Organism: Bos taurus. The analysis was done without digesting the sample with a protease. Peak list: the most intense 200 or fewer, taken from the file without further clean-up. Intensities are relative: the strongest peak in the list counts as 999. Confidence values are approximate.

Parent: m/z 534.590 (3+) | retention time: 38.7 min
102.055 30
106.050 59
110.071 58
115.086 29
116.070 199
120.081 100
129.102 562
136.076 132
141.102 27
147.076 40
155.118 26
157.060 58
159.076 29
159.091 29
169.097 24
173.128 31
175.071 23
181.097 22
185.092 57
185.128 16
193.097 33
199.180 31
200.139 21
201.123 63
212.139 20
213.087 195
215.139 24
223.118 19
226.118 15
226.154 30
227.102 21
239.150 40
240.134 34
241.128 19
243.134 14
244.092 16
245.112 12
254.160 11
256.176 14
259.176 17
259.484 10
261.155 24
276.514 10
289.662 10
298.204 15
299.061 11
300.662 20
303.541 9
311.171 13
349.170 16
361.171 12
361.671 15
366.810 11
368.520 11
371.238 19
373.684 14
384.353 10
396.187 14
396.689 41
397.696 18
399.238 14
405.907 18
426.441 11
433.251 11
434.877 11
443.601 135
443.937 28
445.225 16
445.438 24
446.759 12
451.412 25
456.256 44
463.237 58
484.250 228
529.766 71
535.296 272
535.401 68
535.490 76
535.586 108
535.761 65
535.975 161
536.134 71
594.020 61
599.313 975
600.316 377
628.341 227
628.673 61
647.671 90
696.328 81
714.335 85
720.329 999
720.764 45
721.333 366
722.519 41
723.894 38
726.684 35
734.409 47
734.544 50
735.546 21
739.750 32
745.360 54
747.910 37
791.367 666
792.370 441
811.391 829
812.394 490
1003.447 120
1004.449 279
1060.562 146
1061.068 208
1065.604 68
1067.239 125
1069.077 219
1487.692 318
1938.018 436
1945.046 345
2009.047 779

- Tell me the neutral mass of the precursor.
  Neutral mass: 1600.748 Da; formula: (m/z − 1.00728) × 3.

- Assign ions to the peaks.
  102.055 imm. E, 116.070 y1, 120.081 b2-NH3++, 141.102 int AP-CO, 169.097 int AP, 185.092 int PD-CO, 213.087 int PD, 227.102 y2-H2O, 239.150 b2-NH3, 245.112 y2, 254.160 int PR, 256.176 b2, 396.187 b7++, 484.250 y4-H2O, 599.313 y5, 600.316 y5 isotope, 696.328 y6-H2O, 714.335 y6, 720.329 b6, 721.333 b6 isotope, 791.367 b7, 792.370 b7 isotope, 811.391 y7, 812.394 y7 isotope, 1003.447 b9

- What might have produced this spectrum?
  VRFDSDAPDPRTEP [99%]

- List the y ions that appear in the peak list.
  y1, y2, y5, y6 and y7.

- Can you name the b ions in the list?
  b2, b6, b7 and b9.